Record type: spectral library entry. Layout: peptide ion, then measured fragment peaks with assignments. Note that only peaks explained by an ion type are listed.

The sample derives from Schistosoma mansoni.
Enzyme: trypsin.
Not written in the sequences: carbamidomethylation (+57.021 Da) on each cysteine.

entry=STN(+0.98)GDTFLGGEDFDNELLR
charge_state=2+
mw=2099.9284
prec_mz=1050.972
m/z (Th), I(rel), Annotation
171.076, 2, b2-18
173.056, 2, int. N(+0.98)G
175.119, 10, y1
187.071, 3, int. GE
189.087, 2, b2
217.082, 2, int. TN(+0.98)
221.128, 3, int. TF-28
244.092, 2, int. NE
249.122, 3, int. TF
256.091, 2, int. TN(+0.98)G-18
274.101, 2, int. TN(+0.98)G
288.082, 10, int. N(+0.98)GD
288.203, 3, y2
359.117, 2, int. DNE
389.130, 12, int. TN(+0.98)GD
401.286, 7, y3
458.152, 4, b5-18
476.160, 2, b5
530.330, 3, y4
559.195, 2, b6-18
627.348, 3, y5-17
644.373, 34, y5
759.399, 6, y6
906.470, 28, y7
1021.494, 16, y8
1150.536, 8, y9
1207.557, 22, y10
1264.580, 100, y11
1377.665, 48, y12
1524.731, 21, y13
1625.786, 7, y14
1912.848, 2, y17
//
Estimated probability: 90%